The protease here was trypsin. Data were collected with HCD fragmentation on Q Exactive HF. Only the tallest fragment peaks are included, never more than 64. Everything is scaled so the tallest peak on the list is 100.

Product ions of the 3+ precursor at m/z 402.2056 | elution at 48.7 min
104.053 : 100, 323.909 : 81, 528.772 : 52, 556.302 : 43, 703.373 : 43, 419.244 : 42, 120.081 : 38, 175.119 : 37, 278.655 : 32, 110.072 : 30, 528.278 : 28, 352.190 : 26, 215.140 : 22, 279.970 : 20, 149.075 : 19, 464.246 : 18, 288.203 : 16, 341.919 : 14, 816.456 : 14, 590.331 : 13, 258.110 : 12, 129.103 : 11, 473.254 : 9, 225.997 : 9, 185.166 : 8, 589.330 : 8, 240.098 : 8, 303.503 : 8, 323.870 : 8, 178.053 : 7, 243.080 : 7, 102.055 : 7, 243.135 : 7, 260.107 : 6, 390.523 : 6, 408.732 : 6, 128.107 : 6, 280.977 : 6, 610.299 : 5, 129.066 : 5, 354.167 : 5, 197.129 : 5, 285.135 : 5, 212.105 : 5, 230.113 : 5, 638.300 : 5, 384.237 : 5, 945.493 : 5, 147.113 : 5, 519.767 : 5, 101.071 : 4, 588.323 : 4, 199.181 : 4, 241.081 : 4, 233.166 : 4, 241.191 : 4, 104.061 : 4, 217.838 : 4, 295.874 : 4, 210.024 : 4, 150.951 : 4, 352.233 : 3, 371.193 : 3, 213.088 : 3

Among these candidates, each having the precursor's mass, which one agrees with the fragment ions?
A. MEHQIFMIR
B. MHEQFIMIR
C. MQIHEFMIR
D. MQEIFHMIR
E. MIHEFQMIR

D fits best. The matched b and y ions number 3 for A, 3 for B, 6 for C, 12 for D and 3 for E.

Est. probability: 0.99
Fragment annotation: 175.119 -> y1; 288.203 -> y2; 419.244 -> y3; 556.302 -> y4; 278.655 -> y4 2+; 703.373 -> y5; 352.190 -> y5 2+; 816.456 -> y6; 408.732 -> y6 2+; 945.493 -> y7; 473.254 -> y7 2+; 260.107 -> b2; 464.246 -> y7-H2O 2+; 528.278 -> y8-H2O 2+; 528.772 -> y8-NH3 2+; 243.080 -> b2-NH3; 215.140 -> internal EI-CO; 230.113 -> internal QE-CO; 240.098 -> internal QE-H2O; 243.135 -> internal EI; 258.110 -> internal QE; 285.135 -> internal FH; 371.193 -> internal QEI; 101.071 -> immonium Q; 102.055 -> immonium E; 104.053 -> immonium M; 110.072 -> immonium H; 120.081 -> immonium F